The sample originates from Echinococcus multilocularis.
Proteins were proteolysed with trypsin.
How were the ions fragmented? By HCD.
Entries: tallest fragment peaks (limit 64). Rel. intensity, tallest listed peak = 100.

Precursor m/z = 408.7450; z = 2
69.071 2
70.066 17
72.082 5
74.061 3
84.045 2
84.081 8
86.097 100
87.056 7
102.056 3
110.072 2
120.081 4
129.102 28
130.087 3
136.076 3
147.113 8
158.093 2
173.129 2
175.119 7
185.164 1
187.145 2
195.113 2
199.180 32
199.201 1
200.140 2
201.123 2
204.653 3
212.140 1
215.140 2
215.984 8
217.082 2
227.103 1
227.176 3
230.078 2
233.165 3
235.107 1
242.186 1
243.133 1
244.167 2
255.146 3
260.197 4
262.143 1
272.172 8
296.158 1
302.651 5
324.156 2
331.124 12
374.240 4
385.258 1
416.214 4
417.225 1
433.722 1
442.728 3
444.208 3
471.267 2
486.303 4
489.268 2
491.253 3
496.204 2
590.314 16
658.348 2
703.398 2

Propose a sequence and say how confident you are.
LITDNIK
Estimated confidence: near certain, 99%

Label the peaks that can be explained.
immonium T 74.061; immonium K-NH3 84.081; immonium L/I 86.097; immonium N 87.056; y1-H2O 129.102; y1-NH3 130.087; y1 147.113; int IT-CO 187.145; a2 199.180; int IT 215.140; int TD 217.082; b2 227.176; int DN 230.078; y2-H2O 242.186; y2 260.197; int TDN 331.124; y3 374.240; int ITDN 444.208; y4 489.268; y5 590.314; y6 703.398

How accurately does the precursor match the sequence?
The calculated value is m/z 408.7449, and the resulting error is +0.2 ppm.

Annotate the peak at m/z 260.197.
The peak at m/z 260.197 comes from y2, that is, the last 2 residues (IK), charge 1+.

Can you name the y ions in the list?
y1, y2, y3, y4, y5 and y6.

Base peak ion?
m/z 86.097, ion immonium L/I, the immonium ion of leucine or isoleucine.